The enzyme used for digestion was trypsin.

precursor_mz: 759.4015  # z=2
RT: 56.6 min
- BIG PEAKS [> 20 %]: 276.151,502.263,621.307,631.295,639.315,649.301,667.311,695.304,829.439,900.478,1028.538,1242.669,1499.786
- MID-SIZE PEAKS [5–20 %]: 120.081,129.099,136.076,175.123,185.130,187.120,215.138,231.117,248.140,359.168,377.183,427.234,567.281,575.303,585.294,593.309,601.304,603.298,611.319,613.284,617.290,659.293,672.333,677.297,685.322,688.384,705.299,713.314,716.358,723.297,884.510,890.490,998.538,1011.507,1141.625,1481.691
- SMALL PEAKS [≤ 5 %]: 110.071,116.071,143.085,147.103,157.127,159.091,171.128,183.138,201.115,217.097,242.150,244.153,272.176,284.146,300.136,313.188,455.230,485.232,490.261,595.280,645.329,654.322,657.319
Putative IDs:
#1 QFTLQALVDPETR: 99%
Modifications: none; Chemical formula: C67H108N18O22; Calculated mass: 1516.7886 Da; Mass error: -0.1 ppm; Share of listed intensity explained: 44%; Backbone bonds with an ion: 8 of 12; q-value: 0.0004; Neutral mass: 1516.788 Da; Stretches of unproven order: Q1-F2, P10-R13
Assigned peaks:
- 120.081: imm(F)
- 185.130: internal AL
- 215.138: internal TL
- 242.150: internal LQ
- 248.140: a2+
- 313.188: internal LQA
- 359.168: b3-H2O+
- 377.183: b3+
- 485.232: y4-NH3+
- 490.261: b4+
- 502.263: y4+
- 601.304: b5-NH3+
- 617.290: y5+
- 672.333: b6-NH3+
- 716.358: y6+
- 829.439: y7+
- 900.478: y8+
- 998.538: b9-H2O+
- 1011.507: y9-NH3+
- 1028.538: y9+
- 1141.625: y10+
- 1242.669: y11+